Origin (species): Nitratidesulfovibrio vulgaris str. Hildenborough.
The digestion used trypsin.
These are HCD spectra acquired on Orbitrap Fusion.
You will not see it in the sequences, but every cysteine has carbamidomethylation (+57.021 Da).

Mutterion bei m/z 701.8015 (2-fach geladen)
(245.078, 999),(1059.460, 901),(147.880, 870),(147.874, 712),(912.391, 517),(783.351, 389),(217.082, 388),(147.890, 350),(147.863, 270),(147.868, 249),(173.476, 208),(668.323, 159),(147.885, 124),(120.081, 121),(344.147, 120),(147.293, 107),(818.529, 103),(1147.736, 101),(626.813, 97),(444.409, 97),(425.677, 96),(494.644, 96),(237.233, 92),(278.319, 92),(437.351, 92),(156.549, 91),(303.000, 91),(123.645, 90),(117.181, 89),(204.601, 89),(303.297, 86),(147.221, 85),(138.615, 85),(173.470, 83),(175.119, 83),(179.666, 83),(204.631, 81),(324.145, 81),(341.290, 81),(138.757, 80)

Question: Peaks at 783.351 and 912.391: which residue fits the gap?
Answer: The step is 129.040; glutamate (E) has residue mass 129.043 and matches it.

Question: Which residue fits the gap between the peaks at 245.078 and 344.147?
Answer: The separation is 99.069, consistent with valine (V) at residue mass 99.068.

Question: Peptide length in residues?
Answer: It has 11 residues.

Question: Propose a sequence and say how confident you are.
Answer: DEVFEDFQSMR (prob. 99%)

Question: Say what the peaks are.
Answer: 175.119 y(1), 668.323 y(5), 783.351 y(6), 912.391 y(7), 1059.460 y(8), 245.078 b(2), 344.147 b(3), 217.082 a(2), 120.081 immonium F

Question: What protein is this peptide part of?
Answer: Sulfite reductase, dissimilatory-type subunit beta (dsvB, P45575), residues 167 to 177.

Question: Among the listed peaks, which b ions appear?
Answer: b2 and b3.